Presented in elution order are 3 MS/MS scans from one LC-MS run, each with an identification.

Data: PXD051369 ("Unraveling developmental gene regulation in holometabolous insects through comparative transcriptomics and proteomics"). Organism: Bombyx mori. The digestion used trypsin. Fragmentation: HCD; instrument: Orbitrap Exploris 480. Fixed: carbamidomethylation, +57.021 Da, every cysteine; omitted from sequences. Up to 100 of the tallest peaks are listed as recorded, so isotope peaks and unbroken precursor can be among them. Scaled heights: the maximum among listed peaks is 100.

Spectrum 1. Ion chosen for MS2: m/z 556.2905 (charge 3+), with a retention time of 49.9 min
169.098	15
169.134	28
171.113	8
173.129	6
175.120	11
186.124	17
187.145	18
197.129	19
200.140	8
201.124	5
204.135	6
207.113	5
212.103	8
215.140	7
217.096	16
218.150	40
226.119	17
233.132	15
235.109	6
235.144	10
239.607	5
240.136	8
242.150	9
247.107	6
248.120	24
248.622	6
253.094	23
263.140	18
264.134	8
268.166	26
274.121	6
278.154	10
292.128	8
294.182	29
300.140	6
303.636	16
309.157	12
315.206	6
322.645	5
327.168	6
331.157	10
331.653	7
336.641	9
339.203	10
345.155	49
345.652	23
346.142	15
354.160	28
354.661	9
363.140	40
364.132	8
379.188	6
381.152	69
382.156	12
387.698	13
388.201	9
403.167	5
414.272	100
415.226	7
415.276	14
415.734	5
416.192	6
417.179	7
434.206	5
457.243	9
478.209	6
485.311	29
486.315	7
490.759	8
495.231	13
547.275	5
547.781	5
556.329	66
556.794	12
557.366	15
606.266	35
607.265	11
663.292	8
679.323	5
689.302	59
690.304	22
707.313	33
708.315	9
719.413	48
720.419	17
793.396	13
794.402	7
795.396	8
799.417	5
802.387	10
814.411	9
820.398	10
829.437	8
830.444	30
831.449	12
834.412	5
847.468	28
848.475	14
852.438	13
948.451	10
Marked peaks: {"218.15": "y2 +AK", "414.27": "y4 +PV", "485.31": "y5 +A", "719.41": "y7 +YA", "847.47": "y8 +Q", "253.09": "b2 +HD", "381.15": "b3 +Q", "478.21": "b4 +P", "239.61": "b4^2", "606.27": "b5 +Q", "303.64": "b5^2", "707.31": "b6 +T", "354.16": "b6^2", "820.40": "b7 +I", "948.45": "b8 +Q", "200.14": "y2-H2O", "201.12": "y2-NH3", "830.44": "y8-NH3", "363.14": "b3-H2O", "689.30": "b6-H2O", "345.16": "b6-H2O^2", "802.39": "b7-H2O", "679.32": "a6", "169.10": "int AP", "169.13": "int PV-CO", "171.11": "int VA", "187.15": "int TI-CO", "197.13": "int PV", "207.11": "int YA-CO", "215.14": "int TI", "226.12": "int QP", "235.11": "int YA", "240.14": "int AAP", "242.15": "int IQ", "264.13": "int QY-CO", "268.17": "int APV", "292.13": "int QY", "309.16": "int PQT-H2O", "327.17": "int PQT", "339.20": "int AAPV", "434.21": "int QYAA", "354.66": "b6^2 M+1", "382.16": "b3 M+1", "415.28": "y4 M+1", "486.32": "y5 M+1", "607.27": "b5 M+1", "690.30": "b6-H2O M+1", "708.32": "b6 M+1", "720.42": "y7 M+1", "831.45": "y8-NH3 M+1", "848.48": "y8 M+1"}
Plausible peptides: {"HDQPQTIQYAAPVAK": 0.99}
Formula: C74H115N21O23
Residues the ladder does not order: H1-D2, Y9-A10, P12-V13, A14-K15

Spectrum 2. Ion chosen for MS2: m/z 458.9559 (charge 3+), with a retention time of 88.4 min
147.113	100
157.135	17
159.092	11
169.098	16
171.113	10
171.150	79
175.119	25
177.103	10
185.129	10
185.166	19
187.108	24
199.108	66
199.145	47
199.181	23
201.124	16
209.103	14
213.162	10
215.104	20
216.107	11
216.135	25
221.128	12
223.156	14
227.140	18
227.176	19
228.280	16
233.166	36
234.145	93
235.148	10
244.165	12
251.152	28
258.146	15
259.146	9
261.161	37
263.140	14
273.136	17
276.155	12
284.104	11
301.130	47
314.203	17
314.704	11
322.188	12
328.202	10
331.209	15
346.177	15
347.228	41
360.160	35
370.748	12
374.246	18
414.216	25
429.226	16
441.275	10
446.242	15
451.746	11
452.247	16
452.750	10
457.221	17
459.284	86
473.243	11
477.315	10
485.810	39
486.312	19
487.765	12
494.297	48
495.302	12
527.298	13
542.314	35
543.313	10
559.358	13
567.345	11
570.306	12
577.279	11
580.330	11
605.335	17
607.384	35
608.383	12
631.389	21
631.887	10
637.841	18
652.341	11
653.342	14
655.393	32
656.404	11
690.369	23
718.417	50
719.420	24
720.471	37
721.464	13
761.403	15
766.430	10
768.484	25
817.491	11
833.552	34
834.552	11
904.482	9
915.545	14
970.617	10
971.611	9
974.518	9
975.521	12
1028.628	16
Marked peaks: {"147.11": "y1 +K", "234.15": "y2 +S", "347.23": "y3 +L", "494.30": "y4 +F", "607.38": "y5 +I", "720.47": "y6 +L", "833.55": "y7 +L", "970.62": "y8 +H", "485.81": "y8^2", "567.35": "y9^2 +Y", "631.39": "y10^2 +K", "542.31": "b4", "655.39": "b5 +L", "328.20": "b5^2", "768.48": "b6 +L", "1028.63": "b8 +IF", "216.14": "y2-H2O", "263.14": "b4-NH3^2", "374.25": "int LIF", "414.22": "int YHL", "429.23": "int KYH", "527.30": "int YHLL", "235.15": "y2 M+1", "486.31": "y8^2 M+1", "495.30": "y4 M+1", "543.31": "b4 M+1", "608.38": "y5 M+1", "631.89": "y10^2 M+1", "834.55": "y7 M+1"}
Plausible peptides: {"IKYHLLIFLSK": 0.99}
Formula: C69H111N15O14
Residues the ladder does not order: none

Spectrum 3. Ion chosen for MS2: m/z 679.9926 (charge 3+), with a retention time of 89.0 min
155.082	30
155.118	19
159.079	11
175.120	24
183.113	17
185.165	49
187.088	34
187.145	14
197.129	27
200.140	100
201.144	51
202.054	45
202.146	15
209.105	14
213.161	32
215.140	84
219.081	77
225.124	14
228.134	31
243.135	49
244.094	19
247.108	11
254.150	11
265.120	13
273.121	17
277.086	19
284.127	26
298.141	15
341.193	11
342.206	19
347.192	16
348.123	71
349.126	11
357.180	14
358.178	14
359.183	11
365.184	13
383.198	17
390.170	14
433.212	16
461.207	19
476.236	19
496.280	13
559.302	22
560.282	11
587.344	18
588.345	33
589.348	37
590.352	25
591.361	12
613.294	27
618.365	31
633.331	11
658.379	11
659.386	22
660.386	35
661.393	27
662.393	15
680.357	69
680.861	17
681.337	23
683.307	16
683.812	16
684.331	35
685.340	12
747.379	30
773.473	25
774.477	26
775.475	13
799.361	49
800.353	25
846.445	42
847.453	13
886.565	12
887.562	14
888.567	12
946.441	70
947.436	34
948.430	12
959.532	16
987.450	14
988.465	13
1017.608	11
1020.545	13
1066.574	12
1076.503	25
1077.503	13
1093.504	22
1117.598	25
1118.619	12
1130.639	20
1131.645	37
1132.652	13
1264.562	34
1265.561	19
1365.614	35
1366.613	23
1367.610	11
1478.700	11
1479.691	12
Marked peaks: {"347.19": "y3 +AEK", "476.24": "y4 +E", "613.29": "y5 +H", "684.33": "y6 +A", "799.36": "y7 +D", "1093.50": "y9 +FF", "1264.56": "y11 +GN", "1365.61": "y12 +T", "683.31": "y12^2", "1478.70": "y13 +L", "219.08": "b2 +AM(ox)", "348.12": "b3 +E", "461.21": "b4 +I", "560.28": "b5 +V", "155.08": "b2-CH4SO", "284.13": "b3-CH4SO", "496.28": "b5-CH4SO", "433.21": "a4", "273.12": "int TGN", "390.17": "int M(ox)EI", "349.13": "b3 M+1", "683.81": "y12^2 M+1", "685.34": "y6 M+1", "1265.56": "y11 M+1", "1366.61": "y12 M+1", "1367.61": "y12 M+2", "1479.69": "y13 M+1"}
Plausible peptides: {"AM(ox)EIVLTGNFFDAHEAEK": 0.99}
Formula: C90H136N22O30S
Residues the ladder does not order: A1-M2, G8-N9, A16-K18